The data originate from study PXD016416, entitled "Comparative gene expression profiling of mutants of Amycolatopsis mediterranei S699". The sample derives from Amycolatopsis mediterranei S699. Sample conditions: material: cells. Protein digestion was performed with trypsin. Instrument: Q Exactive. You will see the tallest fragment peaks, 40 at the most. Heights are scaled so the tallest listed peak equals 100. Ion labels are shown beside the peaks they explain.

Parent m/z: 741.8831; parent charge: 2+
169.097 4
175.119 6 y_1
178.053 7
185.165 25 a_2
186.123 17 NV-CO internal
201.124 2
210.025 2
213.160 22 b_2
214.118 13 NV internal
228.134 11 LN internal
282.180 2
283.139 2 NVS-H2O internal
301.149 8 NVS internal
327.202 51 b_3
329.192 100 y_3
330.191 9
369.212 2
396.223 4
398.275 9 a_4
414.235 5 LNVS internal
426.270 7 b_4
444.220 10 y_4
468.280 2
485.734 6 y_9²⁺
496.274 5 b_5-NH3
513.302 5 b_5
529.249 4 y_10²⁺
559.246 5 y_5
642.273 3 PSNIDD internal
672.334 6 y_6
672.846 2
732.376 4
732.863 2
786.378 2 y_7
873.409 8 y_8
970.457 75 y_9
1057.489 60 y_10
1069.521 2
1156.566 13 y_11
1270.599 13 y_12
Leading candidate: VLNVSPSNIDDPGR, probability 99%
Elemental formula: C62H103N19O23
Error: +2.8 ppm
Bonds covered: 11 of 13
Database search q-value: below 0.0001
Taxon: Amycolatopsis mediterranei
Neutral mass: 1481.752 Da